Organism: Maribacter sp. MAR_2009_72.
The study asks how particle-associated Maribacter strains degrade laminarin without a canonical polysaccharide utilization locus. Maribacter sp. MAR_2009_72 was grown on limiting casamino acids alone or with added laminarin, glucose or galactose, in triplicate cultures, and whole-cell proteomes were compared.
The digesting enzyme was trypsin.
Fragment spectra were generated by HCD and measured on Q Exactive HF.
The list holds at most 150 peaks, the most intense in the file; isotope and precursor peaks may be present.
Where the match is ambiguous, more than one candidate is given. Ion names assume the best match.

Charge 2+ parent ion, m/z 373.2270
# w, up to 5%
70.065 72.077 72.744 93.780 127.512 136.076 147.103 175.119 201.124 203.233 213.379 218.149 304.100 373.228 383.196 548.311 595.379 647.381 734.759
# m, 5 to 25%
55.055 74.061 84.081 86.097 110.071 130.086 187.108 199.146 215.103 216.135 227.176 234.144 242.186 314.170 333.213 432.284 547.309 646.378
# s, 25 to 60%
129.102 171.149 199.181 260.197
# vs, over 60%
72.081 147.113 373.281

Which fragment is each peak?
147.113 y1, 234.144 y2, 333.213 y3, 432.284 y4, 547.309 y5, 646.378 y6, 199.146 b2, 314.170 b3, 129.102 y1-H2O, 130.086 y1-NH3, 216.135 y2-H2O, 171.149 a2, 373.228 prec 2+, 187.108 VS internal, 215.103 VD internal, 72.081 Imm-V, 84.081 Imm-K-NH3, 548.311 y5 isotope, 647.381 y6 isotope

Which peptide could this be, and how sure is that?
VVDVVSK [confident, 99%]

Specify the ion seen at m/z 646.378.
mz=646.378; ion=y6; description=the last 6 residues (VDVVSK), charge 1+

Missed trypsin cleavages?
Zero.

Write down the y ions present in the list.
y1, y2, y3, y4, y5 and y6.